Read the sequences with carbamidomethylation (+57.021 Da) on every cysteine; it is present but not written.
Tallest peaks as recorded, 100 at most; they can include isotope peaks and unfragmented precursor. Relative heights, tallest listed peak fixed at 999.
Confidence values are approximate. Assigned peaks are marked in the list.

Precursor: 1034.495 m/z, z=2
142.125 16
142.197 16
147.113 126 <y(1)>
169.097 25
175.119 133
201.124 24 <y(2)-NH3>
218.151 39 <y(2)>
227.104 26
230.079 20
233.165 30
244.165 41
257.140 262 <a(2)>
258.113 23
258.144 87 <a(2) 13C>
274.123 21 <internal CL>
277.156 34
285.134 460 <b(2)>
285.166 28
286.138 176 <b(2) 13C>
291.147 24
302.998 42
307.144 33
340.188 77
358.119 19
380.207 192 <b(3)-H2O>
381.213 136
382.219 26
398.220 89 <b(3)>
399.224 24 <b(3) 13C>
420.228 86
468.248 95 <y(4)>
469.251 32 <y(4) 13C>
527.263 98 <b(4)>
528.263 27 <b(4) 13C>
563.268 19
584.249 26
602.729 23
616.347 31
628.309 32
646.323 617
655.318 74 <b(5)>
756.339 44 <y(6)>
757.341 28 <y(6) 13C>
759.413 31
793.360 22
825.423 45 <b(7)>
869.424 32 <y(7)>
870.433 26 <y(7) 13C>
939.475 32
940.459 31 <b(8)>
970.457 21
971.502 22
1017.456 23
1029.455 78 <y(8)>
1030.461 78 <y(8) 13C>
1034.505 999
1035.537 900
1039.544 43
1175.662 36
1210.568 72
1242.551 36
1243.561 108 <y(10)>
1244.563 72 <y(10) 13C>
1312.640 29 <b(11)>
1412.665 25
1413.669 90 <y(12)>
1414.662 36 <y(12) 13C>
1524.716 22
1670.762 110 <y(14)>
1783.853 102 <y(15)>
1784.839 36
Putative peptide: HFIEQGIN[Deamidated]VCLCQSYAK
Probability: 0.65
Also possible: HFIEQGINVCLCQSYAK with an M+1 precursor, 0.25
Protein: Aspartate aminotransferase, mitochondrial (GOT2, P00505); Location: 263-279; Organism: Homo sapiens; Precursor neutral mass: 2066.975 Da

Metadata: The sample under study is from Homo sapiens. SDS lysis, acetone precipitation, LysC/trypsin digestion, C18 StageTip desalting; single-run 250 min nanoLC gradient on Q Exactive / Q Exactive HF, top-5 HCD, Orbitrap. The sample: material: cell line; strain: OVSAHO. The enzyme used for digestion was trypsin. MS/MS fragmentation: HCD.